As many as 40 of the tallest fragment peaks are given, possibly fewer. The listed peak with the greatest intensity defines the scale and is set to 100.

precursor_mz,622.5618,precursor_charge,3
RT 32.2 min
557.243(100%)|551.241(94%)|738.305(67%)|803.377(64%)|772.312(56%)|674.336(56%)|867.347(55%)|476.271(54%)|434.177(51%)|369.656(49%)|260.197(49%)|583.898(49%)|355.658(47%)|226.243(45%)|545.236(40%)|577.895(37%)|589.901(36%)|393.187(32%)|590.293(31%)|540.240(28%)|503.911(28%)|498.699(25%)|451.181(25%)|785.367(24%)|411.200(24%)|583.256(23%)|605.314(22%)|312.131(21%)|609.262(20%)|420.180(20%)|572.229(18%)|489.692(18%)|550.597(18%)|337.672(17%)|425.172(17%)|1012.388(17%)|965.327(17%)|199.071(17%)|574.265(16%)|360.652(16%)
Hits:
1) SSHVES(ph)EEES(ph)ESELK 0.98
PTMs: phosphorylation on S6 and phosphorylation on S10
Formula: C68H110N18O39P2
Share of listed intensity explained: 54%
Peak annotations: 738.305 (b7-H3PO4); 803.377 (y7-H3PO4); 772.312 (y6); 674.336 (y6-H3PO4); 867.347 (b8-H3PO4); 476.271 (y4); 434.177 (b8-H3PO4²⁺); 369.656 (b7-H3PO4²⁺); 260.197 (y2); 589.901 (prec-H3PO4³⁺); 393.187 (b4-H2O); 540.240 (b5); 498.699 (b9-H3PO4²⁺); 451.181 (y7²⁺); 411.200 (b4); 605.314 (y5); 312.131 (b3); 609.262 (b6-H3PO4); 337.672 (y6-H3PO4²⁺); 1012.388 (y8-H2O); 965.327 (b8)

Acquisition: This sample is of Arabidopsis thaliana origin. Sample details: strain: Col-0; genotype: wild type; material: shoot; treatment: abscisic acid (ABA); dose: 50 µM; time: 90 min; extract: phosphopeptide enrichment (HAMMOC). Enzyme: trypsin. Acquired on Q Exactive with HCD.